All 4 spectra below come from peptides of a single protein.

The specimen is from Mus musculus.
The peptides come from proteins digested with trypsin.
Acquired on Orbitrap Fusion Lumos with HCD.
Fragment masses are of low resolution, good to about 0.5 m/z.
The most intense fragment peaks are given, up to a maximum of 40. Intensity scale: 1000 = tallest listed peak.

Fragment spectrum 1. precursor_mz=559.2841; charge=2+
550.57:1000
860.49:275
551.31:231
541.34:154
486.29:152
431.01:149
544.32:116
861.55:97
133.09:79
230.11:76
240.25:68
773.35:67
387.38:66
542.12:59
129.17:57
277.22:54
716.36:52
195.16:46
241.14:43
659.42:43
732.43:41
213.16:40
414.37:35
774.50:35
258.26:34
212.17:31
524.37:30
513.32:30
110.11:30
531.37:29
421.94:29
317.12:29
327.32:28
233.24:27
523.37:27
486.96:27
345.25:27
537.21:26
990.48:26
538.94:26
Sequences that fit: {"QESGGDLQRK": 0.99}
Assignments:
y4 544.32
y5 659.42
y6 716.36
y7 773.35
y7²⁺ 387.38
y8 860.49
b2 258.26
b3 345.25
y1-H2O 129.17
b2-H2O 240.25
a2 230.11
a3 317.12
y3 or y8²⁺ 431.01
b9²⁺ or y9-H2O²⁺ 486.29
parent-H2O²⁺ 550.57
y7 iso1 774.50
y8 iso1 861.55

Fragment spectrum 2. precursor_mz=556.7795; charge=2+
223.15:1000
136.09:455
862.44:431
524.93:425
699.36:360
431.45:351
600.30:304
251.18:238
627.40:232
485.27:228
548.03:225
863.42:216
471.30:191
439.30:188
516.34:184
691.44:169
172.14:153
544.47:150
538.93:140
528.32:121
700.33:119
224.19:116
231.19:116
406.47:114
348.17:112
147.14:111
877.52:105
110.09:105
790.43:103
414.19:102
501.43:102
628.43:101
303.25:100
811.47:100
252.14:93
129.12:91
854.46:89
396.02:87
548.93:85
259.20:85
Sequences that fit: {"GNSYM(+15.99)IQRK": 0.99}
Assignments:
y1 147.14
y2 303.25
y3 431.45
y4 544.47
y5 691.44
y6 854.46
y7²⁺ 471.30
y8²⁺ 528.32
b2 172.14
b3 259.20
y1-H2O 129.12
a3 231.19
parent-H2O²⁺ 548.03
Y immonium 136.09

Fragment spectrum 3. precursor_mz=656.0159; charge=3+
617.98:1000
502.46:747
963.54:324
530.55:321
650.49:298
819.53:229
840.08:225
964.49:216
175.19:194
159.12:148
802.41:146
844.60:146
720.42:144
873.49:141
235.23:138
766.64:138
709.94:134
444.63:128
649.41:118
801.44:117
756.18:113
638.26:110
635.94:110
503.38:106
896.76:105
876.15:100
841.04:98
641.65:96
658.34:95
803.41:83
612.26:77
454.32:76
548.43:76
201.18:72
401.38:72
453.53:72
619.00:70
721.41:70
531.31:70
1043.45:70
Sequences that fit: {"DFDRVRVDGWATLFLR": 0.99}
Assignments:
y1 175.19
y4 548.43
y5 649.41
y6 720.42
y8 963.54
y15³⁺ 617.98
b8²⁺ 502.46
b12²⁺ 709.94
b13²⁺ 766.64
b14²⁺ 840.08
b15²⁺ 896.76
y11-H2O²⁺ 658.34
b9-NH3 1043.45
a2 235.23
y13³⁺ or b9²⁺ 530.55
W immonium 159.12
y6 iso1 721.41
y8 iso1 964.49

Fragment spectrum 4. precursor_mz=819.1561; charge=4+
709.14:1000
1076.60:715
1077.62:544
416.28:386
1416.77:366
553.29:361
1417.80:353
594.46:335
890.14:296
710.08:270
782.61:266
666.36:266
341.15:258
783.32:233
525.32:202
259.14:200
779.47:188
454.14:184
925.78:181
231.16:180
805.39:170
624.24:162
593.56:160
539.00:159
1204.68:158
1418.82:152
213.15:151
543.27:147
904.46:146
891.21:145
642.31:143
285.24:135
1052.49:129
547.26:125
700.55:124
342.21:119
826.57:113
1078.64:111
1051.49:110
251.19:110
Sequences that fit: {"EEVGGAVYVFMNQAGASFPDQPSLLLHGPSR": 0.99}
Assignments:
y4 416.28
y5 553.29
y6 666.36
y7 779.47
y10 1076.60
y10²⁺ 539.00
y11 1204.68
y13 1416.77
y13²⁺ 709.14
y14²⁺ 782.61
y17²⁺ 890.14
y18²⁺ 925.78
b2 259.14
b6 543.27
b7 642.31
b8 805.39
b9 904.46
b10 1051.49
b5-H2O 454.14
b6-H2O 525.32
b7-H2O 624.24
a2 231.16
y3-H2O or b3-NH3 341.15
y10 iso1 1077.62
y13 iso1 1417.80

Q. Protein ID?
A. Integrin alpha-3 (Itga3, Q62470).

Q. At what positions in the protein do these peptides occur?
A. GNSYMIQRK (222-230), QESGGDLQRK (287-296), EEVGGAVYVFMNQAGASFPDQPSLLLHGPSR (337-367), DFDRVRVDGWATLFLR (946-961).

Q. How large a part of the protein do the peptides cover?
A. The peptides include 66 of the 1053 residues of the protein (6%).